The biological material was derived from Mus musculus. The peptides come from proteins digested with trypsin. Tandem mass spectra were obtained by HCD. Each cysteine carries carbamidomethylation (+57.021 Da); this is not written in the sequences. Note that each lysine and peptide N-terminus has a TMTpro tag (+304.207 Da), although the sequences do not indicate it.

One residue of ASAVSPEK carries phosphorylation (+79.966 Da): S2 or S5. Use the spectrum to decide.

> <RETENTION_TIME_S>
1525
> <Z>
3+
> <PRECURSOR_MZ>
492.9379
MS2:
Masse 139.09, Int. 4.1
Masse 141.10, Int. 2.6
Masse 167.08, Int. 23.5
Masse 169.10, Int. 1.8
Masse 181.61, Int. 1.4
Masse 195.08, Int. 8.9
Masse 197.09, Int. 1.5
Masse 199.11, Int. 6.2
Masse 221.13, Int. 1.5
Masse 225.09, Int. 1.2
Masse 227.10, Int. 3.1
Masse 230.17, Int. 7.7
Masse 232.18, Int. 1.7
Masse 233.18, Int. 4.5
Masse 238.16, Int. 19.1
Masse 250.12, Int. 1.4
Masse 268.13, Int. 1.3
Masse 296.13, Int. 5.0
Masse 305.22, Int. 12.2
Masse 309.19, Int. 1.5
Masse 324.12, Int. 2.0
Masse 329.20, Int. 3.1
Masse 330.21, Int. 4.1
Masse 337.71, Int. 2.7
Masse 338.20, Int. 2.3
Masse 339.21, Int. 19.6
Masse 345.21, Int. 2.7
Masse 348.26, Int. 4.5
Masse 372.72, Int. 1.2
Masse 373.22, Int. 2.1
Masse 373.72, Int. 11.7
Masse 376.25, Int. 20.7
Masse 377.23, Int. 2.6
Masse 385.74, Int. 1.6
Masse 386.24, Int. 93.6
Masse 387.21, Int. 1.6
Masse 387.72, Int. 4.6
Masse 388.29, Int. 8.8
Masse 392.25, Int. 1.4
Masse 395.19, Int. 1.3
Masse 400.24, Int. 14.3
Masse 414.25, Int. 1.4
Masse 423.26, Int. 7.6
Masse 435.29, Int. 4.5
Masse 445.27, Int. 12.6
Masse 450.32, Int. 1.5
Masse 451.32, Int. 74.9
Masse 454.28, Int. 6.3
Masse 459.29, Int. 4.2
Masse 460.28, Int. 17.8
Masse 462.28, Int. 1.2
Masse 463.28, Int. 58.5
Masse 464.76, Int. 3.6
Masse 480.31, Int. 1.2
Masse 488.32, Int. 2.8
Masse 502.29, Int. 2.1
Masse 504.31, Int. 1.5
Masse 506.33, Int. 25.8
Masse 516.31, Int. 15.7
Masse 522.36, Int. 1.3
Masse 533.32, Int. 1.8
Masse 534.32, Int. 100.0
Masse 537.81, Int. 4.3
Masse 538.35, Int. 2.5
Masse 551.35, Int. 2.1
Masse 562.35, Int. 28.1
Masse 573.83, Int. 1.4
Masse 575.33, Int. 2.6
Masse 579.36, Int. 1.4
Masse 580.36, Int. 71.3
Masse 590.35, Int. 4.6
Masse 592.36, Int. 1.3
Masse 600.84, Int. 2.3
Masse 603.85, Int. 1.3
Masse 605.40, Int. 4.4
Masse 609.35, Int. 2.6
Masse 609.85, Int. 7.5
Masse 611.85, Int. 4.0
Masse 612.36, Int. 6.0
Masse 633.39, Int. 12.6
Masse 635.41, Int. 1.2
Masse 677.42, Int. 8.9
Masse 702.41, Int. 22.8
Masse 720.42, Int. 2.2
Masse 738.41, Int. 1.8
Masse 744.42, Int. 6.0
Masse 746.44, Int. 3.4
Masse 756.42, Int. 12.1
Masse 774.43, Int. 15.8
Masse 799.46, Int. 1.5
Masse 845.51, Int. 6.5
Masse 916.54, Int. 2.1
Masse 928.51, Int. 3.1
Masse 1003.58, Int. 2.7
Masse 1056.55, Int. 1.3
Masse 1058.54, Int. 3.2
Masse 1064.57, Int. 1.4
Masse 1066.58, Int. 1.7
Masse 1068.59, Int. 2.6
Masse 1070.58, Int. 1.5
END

Assigned site S5: ASAVS(ph)PEK. When tested against b2 at 463.28, b3 at 534.32 and b4 at 633.39, the placement at S5 holds and the placement at S2 does not.

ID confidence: very high, 99%
Identified fragments: 451.32 -> y1 +K, 580.36 -> y2 +E, 677.42 -> y3 +P, 339.21 -> y3²⁺, 376.25 -> b1 +A, 463.28 -> b2 +S, 534.32 -> b3 +A, 633.39 -> b4 +V, 562.35 -> y2-H2O, 330.21 -> y3-H2O²⁺, 746.44 -> y4-H3PO4, 373.72 -> y4-H3PO4²⁺, 845.51 -> y5-H3PO4, 423.26 -> y5-H3PO4²⁺, 916.54 -> y6-H3PO4, 1003.58 -> y7-H3PO4, 502.29 -> y7-H3PO4²⁺, 445.27 -> b2-H2O, 516.31 -> b3-H2O, 702.41 -> b5-H3PO4, 799.46 -> b6-H3PO4, 928.51 -> b7-H3PO4, 348.26 -> a1, 435.29 -> a2, 506.33 -> a3, 605.40 -> a4, 460.28 -> p-H3PO4³⁺, 199.11 -> int. PE-CO, 227.10 -> int. PE, 305.22 -> whole tag